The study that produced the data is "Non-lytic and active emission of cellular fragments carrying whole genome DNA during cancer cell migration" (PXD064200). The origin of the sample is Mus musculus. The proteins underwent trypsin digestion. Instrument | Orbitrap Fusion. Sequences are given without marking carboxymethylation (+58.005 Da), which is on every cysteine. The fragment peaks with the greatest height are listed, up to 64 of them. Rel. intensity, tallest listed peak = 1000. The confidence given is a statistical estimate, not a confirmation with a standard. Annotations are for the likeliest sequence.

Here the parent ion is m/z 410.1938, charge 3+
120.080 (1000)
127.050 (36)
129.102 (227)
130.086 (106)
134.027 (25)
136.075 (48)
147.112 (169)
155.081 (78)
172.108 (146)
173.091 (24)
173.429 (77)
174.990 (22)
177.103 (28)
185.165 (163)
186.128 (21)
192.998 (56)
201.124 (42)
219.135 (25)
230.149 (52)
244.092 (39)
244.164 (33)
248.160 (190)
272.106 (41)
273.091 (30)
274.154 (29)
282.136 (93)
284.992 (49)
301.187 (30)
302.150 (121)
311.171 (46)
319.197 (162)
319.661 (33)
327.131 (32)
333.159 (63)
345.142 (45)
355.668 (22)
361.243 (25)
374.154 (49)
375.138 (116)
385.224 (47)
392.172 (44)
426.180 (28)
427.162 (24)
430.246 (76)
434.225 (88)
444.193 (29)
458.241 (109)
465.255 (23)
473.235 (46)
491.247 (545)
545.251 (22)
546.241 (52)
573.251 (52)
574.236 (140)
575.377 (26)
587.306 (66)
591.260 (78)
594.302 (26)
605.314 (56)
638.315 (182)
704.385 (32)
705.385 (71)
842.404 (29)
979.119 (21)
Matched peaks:
mz,ion
147.11,y1 +K
248.16,y2 +T
319.20,y3 +A
434.23,y4 +D
491.25,y5 +G
638.32,y6 +F
319.66,y6++
842.40,y8 +GF
444.19,b4
591.26,b5 +F
129.10,y1-H2O
130.09,y1-NH3
230.15,y2-H2O
301.19,y3-H2O
473.24,y5-H2O
272.11,b2-H2O
273.09,b2-NH3
426.18,b4-H2O
427.16,b4-NH3
573.25,b5-H2O
574.24,b5-NH3
134.03,a1
155.08,PG internal
173.09,AT internal
244.09,GDA internal
302.15,PGF internal
345.14,GDAT internal
430.25,KPGF internal
120.08,immonium F
Assignment: CKPGFFGDATK
P(correct): 0.99
PTMs: only the fixed ones
Formula: C55H81N13O17S
Precursor error: +0.1 ppm
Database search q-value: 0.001
Protein match: Basement membrane-specific heparan sulfate proteoglycan core protein (Hspg2, Q05793)
Precursor neutral mass: 1227.560 Da
Residues the ladder does not order: C1-P3